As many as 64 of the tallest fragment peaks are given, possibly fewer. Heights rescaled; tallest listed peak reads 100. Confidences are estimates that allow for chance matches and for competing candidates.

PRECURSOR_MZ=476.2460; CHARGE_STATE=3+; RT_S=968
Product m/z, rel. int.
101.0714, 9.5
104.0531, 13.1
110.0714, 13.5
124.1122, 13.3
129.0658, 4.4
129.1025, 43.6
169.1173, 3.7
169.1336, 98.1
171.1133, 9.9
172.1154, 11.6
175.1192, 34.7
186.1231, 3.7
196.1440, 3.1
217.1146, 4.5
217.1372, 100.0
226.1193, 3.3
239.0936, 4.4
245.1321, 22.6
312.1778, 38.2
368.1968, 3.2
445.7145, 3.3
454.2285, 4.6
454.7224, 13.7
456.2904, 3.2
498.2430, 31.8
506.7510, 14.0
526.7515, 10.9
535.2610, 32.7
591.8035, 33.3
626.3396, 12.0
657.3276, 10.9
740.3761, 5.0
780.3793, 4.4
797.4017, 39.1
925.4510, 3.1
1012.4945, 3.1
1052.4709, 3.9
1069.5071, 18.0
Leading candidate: IMLGSQGNKGEHR
Estimated confidence: very high, 99%
Could also be: none in contention
Modifications: none
Mass error: +1.0 ppm
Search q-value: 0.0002
Source protein: Uncharacterized protein (DPMN_186528, A0A9D4DNF8)
Species: Dreissena polymorpha
Neutral mass: 1425.716 Da
Order taken from the database: S5-Q6, G10-E11
Fragment matches: 101.0714: imm Q, 104.0531: imm M, 110.0714: imm H, 171.1133: internal-LG, 175.1192: y1, 186.1231: internal-KG, 217.1372: a2, 245.1321: b2, 312.1778: y2, 454.2285: y8-H2O^2+, 454.7224: y8-NH3^2+, 498.2430: y4, 506.7510: y9^2+, 526.7515: y10-NH3^2+, 535.2610: y10^2+, 591.8035: y11^2+, 626.3396: y5, 657.3276: y12^2+, 740.3761: y6, 780.3793: y7-NH3, 797.4017: y7, 1012.4945: y9, 1069.5071: y10

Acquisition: Taxon: Dreissena polymorpha. Protease for the digest: trypsin. Acquisition was done on Q Exactive HF.